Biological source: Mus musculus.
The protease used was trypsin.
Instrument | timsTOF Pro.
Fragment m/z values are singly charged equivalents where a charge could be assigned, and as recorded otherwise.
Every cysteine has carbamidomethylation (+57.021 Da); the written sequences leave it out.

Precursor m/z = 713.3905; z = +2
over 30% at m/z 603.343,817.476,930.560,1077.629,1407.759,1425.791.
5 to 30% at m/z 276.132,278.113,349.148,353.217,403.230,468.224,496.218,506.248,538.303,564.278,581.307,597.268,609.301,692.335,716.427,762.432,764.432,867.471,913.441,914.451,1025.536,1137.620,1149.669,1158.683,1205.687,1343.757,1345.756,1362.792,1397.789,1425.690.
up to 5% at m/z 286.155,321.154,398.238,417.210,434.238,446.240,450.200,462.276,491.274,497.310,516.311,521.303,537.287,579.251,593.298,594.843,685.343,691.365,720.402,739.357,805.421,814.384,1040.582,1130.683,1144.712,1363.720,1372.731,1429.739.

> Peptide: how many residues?
Residues: 13.

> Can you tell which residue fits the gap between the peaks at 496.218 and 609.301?
Subtraction gives 113.083, which matches the residue mass of leucine or isoleucine (L/I) (113.084).

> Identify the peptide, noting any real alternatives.
GYGAFLTLSILDR 99%

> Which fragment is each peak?
  276.13 internal GAF
  278.11 b3
  321.15 a4
  349.15 b4
  403.23 y3
  468.22 a5
  496.22 b5
  516.31 y4
  581.31 a6
  603.34 y5
  609.30 b6
  692.34 b7-H2O
  716.43 y6
  805.42 b8-H2O
  817.48 y7
  930.56 y8
  1077.63 y9
  1205.69 y11